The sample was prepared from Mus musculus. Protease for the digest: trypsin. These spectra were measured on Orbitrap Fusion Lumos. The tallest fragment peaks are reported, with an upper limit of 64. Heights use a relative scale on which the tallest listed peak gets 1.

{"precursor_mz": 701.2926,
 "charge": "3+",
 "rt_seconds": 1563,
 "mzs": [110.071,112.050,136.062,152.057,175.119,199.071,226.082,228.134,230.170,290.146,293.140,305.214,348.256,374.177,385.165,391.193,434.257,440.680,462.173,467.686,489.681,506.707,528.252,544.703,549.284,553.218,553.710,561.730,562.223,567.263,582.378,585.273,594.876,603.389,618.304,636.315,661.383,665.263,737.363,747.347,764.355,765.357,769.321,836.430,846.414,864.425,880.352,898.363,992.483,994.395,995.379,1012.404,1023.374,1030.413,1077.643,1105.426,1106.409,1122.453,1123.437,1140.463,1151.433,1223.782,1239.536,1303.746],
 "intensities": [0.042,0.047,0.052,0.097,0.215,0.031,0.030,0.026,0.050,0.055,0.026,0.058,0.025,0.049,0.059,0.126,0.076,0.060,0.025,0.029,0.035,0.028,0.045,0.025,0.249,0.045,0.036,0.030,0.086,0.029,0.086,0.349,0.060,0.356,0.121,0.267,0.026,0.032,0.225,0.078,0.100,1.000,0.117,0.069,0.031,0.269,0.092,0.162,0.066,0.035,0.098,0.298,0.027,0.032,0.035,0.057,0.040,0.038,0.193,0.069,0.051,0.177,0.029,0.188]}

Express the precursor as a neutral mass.
2100.856 Da [(m/z − 1.00728) × 3].

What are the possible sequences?
[TMTpro]-EDSEVQNES[Phospho]DGHTDR
Reliability: confident, 99%
Close rivals: none found

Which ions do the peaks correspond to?
110.071	immonium H
175.119	y1
228.134	int VQ
290.146	y2
293.140	y5 2+
305.214	tag ion
385.165	y7-H3PO4 2+
391.193	y3
434.257	b1
506.707	y9-H3PO4 2+
528.252	y4
549.284	b2
567.263	y5-H2O
585.273	y5
618.304	b3-H2O
636.315	b3
737.363	a4
747.347	b4-H2O
765.357	b4
769.321	y7-H3PO4
836.430	a5
846.414	b5-H2O
864.425	b5
898.363	y8-H3PO4
992.483	b6
1012.404	y9-H3PO4
1140.463	y10-H3PO4
1239.536	y11-H3PO4

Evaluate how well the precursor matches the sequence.
Computed m/z 701.2925, giving +0.1 ppm error.

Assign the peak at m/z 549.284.
mz=549.284; ion=b2; description=the first 2 residues (ED), charge 1+